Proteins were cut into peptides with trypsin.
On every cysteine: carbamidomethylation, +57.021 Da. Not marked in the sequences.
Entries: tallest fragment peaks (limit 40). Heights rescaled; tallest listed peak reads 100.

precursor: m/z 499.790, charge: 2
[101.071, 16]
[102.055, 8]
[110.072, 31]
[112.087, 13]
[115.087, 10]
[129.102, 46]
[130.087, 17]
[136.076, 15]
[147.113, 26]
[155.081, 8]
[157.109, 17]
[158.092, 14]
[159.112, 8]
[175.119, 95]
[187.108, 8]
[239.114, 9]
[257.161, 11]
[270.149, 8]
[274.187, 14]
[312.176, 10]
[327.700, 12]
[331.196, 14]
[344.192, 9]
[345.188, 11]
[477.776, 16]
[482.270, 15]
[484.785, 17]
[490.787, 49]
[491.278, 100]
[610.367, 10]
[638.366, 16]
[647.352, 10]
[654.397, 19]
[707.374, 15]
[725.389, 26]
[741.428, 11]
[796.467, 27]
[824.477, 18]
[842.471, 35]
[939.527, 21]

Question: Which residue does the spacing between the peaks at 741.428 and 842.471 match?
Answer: For a gap of 101.043, the match is threonine (T), with residue mass 101.048.

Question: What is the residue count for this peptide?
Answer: Peptide length = 9 residues.

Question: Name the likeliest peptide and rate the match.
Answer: RTSPPVSVR [99%]

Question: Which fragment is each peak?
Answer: 112.087: imm R-NH3 | 157.109: y1-H2O | 158.092: y1-NH3 | 159.112: int. VS-CO | 175.119: y1 | 187.108: int. VS | 257.161: y2-NH3 | 270.149: b5^2+ | 274.187: y2 | 327.700: y6^2+ | 344.192: y3-NH3 | 345.188: b3 | 490.787: parent-H2O^2+ | 491.278: parent-NH3^2+ | 610.367: a6 | 638.366: b6 | 654.397: y6 | 707.374: b7-H2O | 725.389: b7 | 741.428: y7 | 796.467: a8 | 824.477: b8 | 842.471: y8